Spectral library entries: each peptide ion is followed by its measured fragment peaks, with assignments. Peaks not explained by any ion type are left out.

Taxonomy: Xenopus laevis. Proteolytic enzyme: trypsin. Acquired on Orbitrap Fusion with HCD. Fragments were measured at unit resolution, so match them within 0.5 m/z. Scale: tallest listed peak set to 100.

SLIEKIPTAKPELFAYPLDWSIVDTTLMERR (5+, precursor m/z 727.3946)
136.06 [77] [immonium Y],
159.14 [33] [immonium W],
173.11 [22] [a2],
175.03 [16] [y1],
201.03 [28] [b2],
314.10 [10] [b3],
331.13 [9] [y2],
443.13 [13] [b4 or y3-NH3],
453.63 [19] [y7²⁺],
511.28 [12] [y8²⁺],
560.77 [10] [y9²⁺],
611.40 [30] [y15³⁺],
617.31 [23] [y10²⁺],
660.83 [26] [y11²⁺],
684.26 [56] [b6],
753.99 [80] [y12²⁺],
784.63 [14] [b14²⁺],
811.56 [99] [y13²⁺ or b15-NH3²⁺],
868.11 [55] [y14²⁺],
907.50 [23] [y15-H2O²⁺],
916.59 [100] [y15²⁺],
1004.42 [6] [y8-NH3],
1063.90 [6] [b19²⁺],
1182.63 [6] [y30³⁺]
Certainty: firm, 99%

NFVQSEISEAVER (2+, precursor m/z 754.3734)
175.18 [20] [y1],
234.14 [44] [a2],
245.14 [45] [b2-NH3],
262.04 [37] [b2],
343.16 [19] [b3-H2O],
361.17 [40] [b3],
474.25 [13] [y4],
615.48 [8] [y11-NH3²⁺],
690.38 [13] [y6],
803.39 [21] [y7],
804.43 [9] [y7 isotope],
932.42 [29] [y8],
1019.46 [100] [y9],
1020.47 [75] [y9 isotope],
1129.53 [13] [y10-H2O],
1130.49 [23] [y10-NH3],
1147.48 [33] [y10],
1246.60 [26] [y11],
1247.64 [19] [y11 isotope]
Certainty: firm, 99%

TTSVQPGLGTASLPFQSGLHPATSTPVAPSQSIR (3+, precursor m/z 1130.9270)
272.05 [23] [b3-H2O],
290.03 [6] [b3],
371.15 [22] [b4-H2O],
372.15 [4] [b4-H2O isotope],
389.19 [7] [b4],
499.32 [6] [b5-H2O],
517.24 [7] [b5],
669.50 [9] [y6-H2O],
687.29 [8] [y6],
758.41 [8] [y7],
954.53 [17] [y9],
955.53 [8] [y9 isotope],
1089.87 [59] [y21²⁺],
1146.56 [15] [y22²⁺],
1189.52 [7] [y23²⁺],
1196.55 [5] [b13-NH3],
1225.47 [14] [y24²⁺],
1275.71 [6] [y25²⁺],
1304.38 [37] [y26²⁺],
1361.07 [5] [y27²⁺],
1389.71 [10] [y28²⁺],
1411.73 [27] [y14],
1412.69 [19] [y14 isotope],
1429.01 [12] [y29-H2O²⁺],
1438.00 [100] [y29²⁺],
1548.85 [5] [y15],
1549.84 [5] [y15 isotope]
Certainty: firm, 99%

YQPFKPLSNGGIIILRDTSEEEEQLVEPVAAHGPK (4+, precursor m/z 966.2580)
136.11 [50] [immonium Y],
244.20 [10] [y2],
292.09 [44] [b2],
301.20 [7] [y3],
389.21 [20] [b3],
438.26 [19] [y4],
580.30 [20] [y6],
652.07 [9] [b12²⁺],
708.57 [8] [b13²⁺],
776.40 [100] [y8],
777.38 [52] [y8 isotope],
887.43 [14] [y9-H2O],
899.52 [14] [b16²⁺],
905.41 [54] [y9],
1004.51 [52] [y10],
1115.78 [26] [b20²⁺],
1117.69 [25] [y11],
1180.32 [34] [b21²⁺],
1244.49 [16] [b22²⁺],
1309.53 [60] [b23²⁺],
1373.47 [37] [b24²⁺],
1429.97 [12] [b25²⁺]
Certainty: firm, 99%

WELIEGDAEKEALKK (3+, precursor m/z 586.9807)
129.10 [100] [y1-H2O],
147.04 [42] [y1],
159.07 [80] [immonium W],
288.08 [25] [a2],
316.15 [83] [b2],
429.08 [13] [b3],
442.26 [14] [y4-NH3],
459.29 [24] [y4],
544.91 [33] [y10²⁺],
577.49 [25] [b10-H2O²⁺],
600.36 [27] [y11-H2O²⁺],
609.46 [56] [y11²⁺],
657.06 [16] [y12-H2O²⁺],
665.98 [65] [y12²⁺],
716.29 [17] [y6],
722.51 [78] [y13²⁺],
787.25 [54] [y14²⁺],
916.48 [12] [y8],
1031.55 [7] [y9],
1088.54 [26] [y10],
1089.54 [12] [y10 isotope],
1199.63 [13] [y11-H2O],
1217.62 [48] [y11],
1218.57 [27] [y11 isotope]
Certainty: firm, 99%

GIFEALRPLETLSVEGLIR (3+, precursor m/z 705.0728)
143.16 [63] [a2],
171.08 [28] [b2],
175.07 [23] [y1],
441.22 [16] [y4-NH3],
447.26 [17] [b4],
458.25 [36] [y4],
459.08 [15] [y4 isotope],
490.45 [11] [b9-H2O²⁺],
587.37 [59] [y5],
686.39 [47] [y6],
742.04 [36] [y13²⁺],
773.42 [100] [y7],
774.50 [36] [y7 isotope],
798.52 [31] [y14²⁺],
834.10 [75] [y15²⁺],
856.95 [15] [b16²⁺],
898.24 [47] [y16²⁺],
971.85 [62] [y17²⁺],
987.47 [45] [y9],
1126.74 [25] [b10],
1227.70 [21] [b11],
1326.75 [15] [y12],
1327.73 [11] [y12 isotope]
Certainty: firm, 99%